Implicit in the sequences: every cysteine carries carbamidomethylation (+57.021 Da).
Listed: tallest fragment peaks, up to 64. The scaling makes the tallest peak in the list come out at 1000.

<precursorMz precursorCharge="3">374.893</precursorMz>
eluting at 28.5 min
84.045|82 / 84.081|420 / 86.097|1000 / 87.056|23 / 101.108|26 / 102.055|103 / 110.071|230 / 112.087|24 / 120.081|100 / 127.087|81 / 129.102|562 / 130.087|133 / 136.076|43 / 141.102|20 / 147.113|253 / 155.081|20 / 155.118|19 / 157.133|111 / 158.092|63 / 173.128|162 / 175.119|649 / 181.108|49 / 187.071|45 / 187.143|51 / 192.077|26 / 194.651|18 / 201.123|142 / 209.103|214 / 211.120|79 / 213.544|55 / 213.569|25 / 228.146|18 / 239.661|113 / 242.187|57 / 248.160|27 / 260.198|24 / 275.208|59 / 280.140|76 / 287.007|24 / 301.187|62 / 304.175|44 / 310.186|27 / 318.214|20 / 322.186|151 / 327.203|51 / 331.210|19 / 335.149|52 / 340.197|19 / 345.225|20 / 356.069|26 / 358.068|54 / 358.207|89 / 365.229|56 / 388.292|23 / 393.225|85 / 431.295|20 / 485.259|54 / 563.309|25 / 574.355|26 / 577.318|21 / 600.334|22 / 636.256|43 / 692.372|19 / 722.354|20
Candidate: LAHAIGEIK[+43.0058]K (90%)
Mods: carbamylation on K9
Theoretical neutral mass: 1121.6557 Da
Backbone bonds with an ion: 5 of 9
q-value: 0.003
Organism: Dreissena polymorpha
Neutral mass: 1121.657 Da
Interpreted peaks: imm(L/I) 86.10, y1-H2O 129.10, imm(K-NH3) 84.08, y1 147.11, imm(H) 110.07, b3 322.19, y1-NH3 130.09, a2 157.13, imm(E) 102.06, b4 393.23, imm(E-H2O) 84.05, internal-AHA 280.14, y2-NH3 301.19, a4 365.23, b3-H2O 304.18, imm(K) 101.11, y5-NH3 600.33, y2 318.21, y3 431.30, b7 692.37

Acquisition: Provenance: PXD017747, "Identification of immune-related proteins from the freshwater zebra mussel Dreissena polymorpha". The sample under study is from Dreissena polymorpha. Enzyme used for proteolysis: trypsin. The peptides were measured on Q Exactive HF.